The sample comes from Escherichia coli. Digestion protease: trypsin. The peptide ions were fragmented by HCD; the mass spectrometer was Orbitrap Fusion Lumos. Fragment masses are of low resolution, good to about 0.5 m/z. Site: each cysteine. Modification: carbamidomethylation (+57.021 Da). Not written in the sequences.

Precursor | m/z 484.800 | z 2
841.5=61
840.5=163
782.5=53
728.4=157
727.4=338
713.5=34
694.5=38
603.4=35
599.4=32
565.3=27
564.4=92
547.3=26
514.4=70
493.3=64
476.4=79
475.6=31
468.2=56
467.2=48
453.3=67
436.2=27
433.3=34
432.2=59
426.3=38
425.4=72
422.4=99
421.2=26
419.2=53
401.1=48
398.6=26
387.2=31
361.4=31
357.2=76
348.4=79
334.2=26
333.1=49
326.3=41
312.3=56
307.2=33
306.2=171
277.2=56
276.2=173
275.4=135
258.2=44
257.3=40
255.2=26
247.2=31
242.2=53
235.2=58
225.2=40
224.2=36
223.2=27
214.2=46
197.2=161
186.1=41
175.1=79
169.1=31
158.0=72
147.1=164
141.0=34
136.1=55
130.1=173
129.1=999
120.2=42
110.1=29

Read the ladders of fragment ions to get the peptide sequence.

For precursor m/z 484.800 and charge 2+: neutral mass 967.585 Da.

For the y series, read from the C-terminus and start from water plus a proton (19.018):
y1 147.1: +128.1 = K/Q
y2 275.4: +128.3 = K/Q
y3 422.4: +147.0 = F
y4 493.3: +70.9 = A
y5 564.4: +71.1 = A
y6 727.4: +163.0 = Y
y7 840.5: +113.1 = L/I
MH+ exceeds the last y ion by 128.1, corresponding to K/Q

b series, N-terminal residue first, counted from a proton (1.007):
b2 242.2: +241.2 = possibly K/Q + L/I (order not shown)
b? 694.5: +452.3 = a gap, not read here
Difference between MH+ less water and the last b ion: 256.1 = tentatively K/Q + K/Q

Peptide matched to the spectrum: KIYAAFKK, computed mass 967.585 Da. The ladders do not distinguish L from I or K from Q.

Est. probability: 0.99
Ions assigned: 147.1 = y1, 275.4 = y2, 422.4 = y3, 493.3 = y4, 564.4 = y5, 727.4 = y6, 840.5 = y7, 242.2 = b2, 694.5 = b6, 129.1 = y1-H2O, 257.3 = y2-H2O, 258.2 = y2-NH3, 224.2 = b2-H2O, 225.2 = b2-NH3, 214.2 = a2, 120.2 = Imm-F, 136.1 = Imm-Y, 565.3 = y5 isotope, 728.4 = y6 isotope, 841.5 = y7 isotope